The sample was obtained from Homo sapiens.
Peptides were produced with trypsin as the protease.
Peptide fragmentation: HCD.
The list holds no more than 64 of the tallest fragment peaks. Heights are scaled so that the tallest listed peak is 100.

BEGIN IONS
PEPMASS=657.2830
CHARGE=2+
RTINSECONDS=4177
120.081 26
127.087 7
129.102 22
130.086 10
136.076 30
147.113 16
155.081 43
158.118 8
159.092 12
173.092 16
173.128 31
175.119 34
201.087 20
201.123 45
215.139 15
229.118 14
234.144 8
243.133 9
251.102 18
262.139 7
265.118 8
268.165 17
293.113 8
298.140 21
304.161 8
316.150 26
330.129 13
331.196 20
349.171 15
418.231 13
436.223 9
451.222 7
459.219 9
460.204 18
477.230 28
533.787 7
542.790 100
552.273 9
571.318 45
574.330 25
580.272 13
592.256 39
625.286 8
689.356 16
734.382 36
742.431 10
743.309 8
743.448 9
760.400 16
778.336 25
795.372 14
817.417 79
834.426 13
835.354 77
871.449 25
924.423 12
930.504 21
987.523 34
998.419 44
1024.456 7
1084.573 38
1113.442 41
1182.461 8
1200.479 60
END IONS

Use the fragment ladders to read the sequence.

At charge 2+, a precursor m/z of 657.2830 gives a neutral mass of 1312.551 Da.

For the y series, read from the C-terminus and start from water plus a proton (19.018):
y1 147.113: +128.095 = K
y2 262.139: +115.026 = D
y3 349.171: +87.032 = S
y4 477.230: +128.059 = Q
y5 592.256: +115.026 = D
y6 778.336: +186.080 = W
y7 835.354: +57.018 = G
y8 998.419: +163.065 = Y
y9 1113.442: +115.023 = possibly D
y10 1200.479: +87.037 = S
Subtracting the last y ion from MH+: 113.08 = L/I

b series, N-terminal residue first, counted from a proton (1.007):
b2 201.123: +200.116 = tentatively L/I + S, or T + V, order unknown
b3 316.150: +115.027 = possibly D

Putting the steps together: LS(115.027 Da)YGWDQSDK. This is not a full sequence. Mass does not tell L from I, so L stands for either.

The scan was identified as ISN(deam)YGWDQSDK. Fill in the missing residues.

115.027 = N(deam) (calculated 115.027)
Its calculated mass is 1312.557 Da, and the precursor gives 1312.551.

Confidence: confident, 99%
Assigned peaks: 129.10 y1-H2O+, 130.09 y1-NH3+, 136.08 Imm-Y, 147.11 y1+, 159.09 Imm-W, 173.13 a2+, 201.12 b2+, 262.14 y2+, 298.14 b3-H2O+, 316.15 b3+, 349.17 y3+, 459.22 y4-H2O+, 460.20 y4-NH3+, 477.23 y4+, 592.26 y5+, 778.34 y6+, 835.35 y7+, 998.42 y8+, 1113.44 y9+, 1182.46 y10-H2O+, 1200.48 y10+